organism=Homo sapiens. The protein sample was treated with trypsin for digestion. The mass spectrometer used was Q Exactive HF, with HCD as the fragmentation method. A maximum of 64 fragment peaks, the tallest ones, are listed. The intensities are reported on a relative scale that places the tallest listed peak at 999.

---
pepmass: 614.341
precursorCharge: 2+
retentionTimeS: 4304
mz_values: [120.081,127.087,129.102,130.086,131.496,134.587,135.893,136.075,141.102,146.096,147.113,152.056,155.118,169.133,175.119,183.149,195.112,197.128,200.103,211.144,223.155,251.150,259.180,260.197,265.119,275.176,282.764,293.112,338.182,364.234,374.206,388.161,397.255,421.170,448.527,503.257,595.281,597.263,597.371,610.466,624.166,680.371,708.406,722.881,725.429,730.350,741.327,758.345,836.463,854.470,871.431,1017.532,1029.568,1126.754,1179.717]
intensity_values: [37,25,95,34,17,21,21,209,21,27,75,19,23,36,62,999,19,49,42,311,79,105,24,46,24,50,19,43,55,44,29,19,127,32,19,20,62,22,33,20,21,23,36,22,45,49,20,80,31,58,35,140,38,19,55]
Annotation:
* 147.113 = y1 +K
* 260.197 = y2 +I
* 397.255 = y3 +H
* 597.371 = y5 +SL
* 725.429 = y6 +Q
* 854.470 = y7 +E
* 1017.532 = y8 +Y
* 211.144 = b2 +[Delta:H(2)C(2)]-AL
* 374.206 = b3 +Y
* 129.102 = y1-H2O
* 130.086 = y1-NH3
* 708.406 = y6-NH3
* 836.463 = y7-H2O
* 183.149 = a2
* 223.155 = internal LH-CO
* 251.150 = internal LH
* 265.119 = internal YE-CO
* 293.112 = internal YE
* 338.182 = internal SLH
* 364.234 = internal LHI
* 421.170 = internal YEQ
* 136.075 = imm. Y
Sequence: [Delta:H(2)C(2)]-ALYEQSLHIK, 0.85; else other, 0.15
Theoretical neutral mass: 1226.6659 Da
Bond coverage: 7 of 9
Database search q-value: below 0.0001
Protein: COP9 signalosome complex subunit 2 (COPS2, P61201)
Taxon: Homo sapiens
Order not shown by the fragments: A1-L2, S6-L7